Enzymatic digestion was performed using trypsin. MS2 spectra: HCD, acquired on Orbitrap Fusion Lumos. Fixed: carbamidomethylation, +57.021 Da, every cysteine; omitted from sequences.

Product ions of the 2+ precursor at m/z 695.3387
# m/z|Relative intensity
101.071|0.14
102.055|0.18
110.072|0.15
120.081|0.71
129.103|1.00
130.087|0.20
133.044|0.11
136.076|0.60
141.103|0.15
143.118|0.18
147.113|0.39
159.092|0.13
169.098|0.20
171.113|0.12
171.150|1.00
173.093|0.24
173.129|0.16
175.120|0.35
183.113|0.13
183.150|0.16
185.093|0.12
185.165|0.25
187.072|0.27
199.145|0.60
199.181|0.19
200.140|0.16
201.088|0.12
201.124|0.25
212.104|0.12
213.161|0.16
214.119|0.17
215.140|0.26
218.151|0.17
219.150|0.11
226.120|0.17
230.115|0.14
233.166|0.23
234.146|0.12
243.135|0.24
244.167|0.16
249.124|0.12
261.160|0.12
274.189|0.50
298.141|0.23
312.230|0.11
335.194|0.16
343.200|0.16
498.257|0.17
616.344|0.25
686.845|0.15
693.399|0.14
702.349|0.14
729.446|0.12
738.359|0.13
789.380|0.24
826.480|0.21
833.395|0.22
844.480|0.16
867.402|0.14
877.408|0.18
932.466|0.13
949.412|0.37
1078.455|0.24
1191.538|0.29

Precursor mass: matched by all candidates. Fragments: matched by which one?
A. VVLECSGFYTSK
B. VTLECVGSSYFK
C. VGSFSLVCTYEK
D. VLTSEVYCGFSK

A = VVLECSGFYTSK. b and y ions matched: 11 for A, 3 for B, 1 for C and 3 for D.

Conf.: firm
Labelled peaks:
147.113 → y1
234.146 → y2
335.194 → y3
498.257 → y4
702.349 → y6
789.380 → y7
949.412 → y8
1078.455 → y9
1191.538 → y10
199.145 → b2
312.230 → b3
129.103 → y1-18
130.087 → y1-17
171.150 → a2
102.055 → immonium E
120.081 → immonium F
133.044 → immonium C(cam)
136.076 → immonium Y